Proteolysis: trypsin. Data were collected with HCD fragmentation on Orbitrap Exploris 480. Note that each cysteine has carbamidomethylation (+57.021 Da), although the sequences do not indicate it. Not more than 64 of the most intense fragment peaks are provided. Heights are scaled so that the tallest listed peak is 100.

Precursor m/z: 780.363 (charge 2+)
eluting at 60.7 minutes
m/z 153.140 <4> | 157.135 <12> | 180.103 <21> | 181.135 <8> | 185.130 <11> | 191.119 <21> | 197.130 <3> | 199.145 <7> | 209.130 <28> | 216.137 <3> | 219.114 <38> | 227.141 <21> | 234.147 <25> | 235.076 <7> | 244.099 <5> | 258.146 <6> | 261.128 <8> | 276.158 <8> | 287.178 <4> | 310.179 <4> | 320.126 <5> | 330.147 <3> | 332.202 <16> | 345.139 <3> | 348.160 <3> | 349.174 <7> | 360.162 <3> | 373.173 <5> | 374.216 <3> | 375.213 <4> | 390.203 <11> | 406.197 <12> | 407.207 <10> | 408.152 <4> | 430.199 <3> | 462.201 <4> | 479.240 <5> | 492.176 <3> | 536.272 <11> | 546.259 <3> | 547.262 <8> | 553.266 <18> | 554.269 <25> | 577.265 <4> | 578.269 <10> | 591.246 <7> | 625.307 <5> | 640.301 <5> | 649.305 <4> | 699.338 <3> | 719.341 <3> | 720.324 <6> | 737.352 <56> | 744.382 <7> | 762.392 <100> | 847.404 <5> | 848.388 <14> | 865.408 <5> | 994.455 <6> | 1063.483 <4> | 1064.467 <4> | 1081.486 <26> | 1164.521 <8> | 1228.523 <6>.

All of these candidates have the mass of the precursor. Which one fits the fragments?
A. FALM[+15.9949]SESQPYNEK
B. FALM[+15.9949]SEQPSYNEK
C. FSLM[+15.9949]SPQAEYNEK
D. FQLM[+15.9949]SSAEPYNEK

B. Looking at matched b and y ions, we get 10 for A, 12 for B, 3 for C and 3 for D.

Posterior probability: 0.99
Fragment matches: y(6) 737.35, b(2) 219.11, y(9) 1081.49, a(2) 191.12, y(4) 553.27, b(3) 332.20, y(7)-NH3 848.39, y(3) 390.20, y(2) 276.16, y(10)-CH4SO 1164.52, internal PSYNE 591.25, y(8) 994.46, y(10) 1228.52, y(2)-H2O 258.15, y(6)-NH3 720.32, b(4) 479.24, y(7) 865.41, y(5) 640.30, y(7)-H2O 847.40, y(3)-NH3 373.17, internal PSYN 462.20, y(9)-NH3 1064.47, y(9)-H2O 1063.48, internal LM[+15.9949]S 348.16, internal M[+15.9949]SEQ 492.18, y(6)-H2O 719.34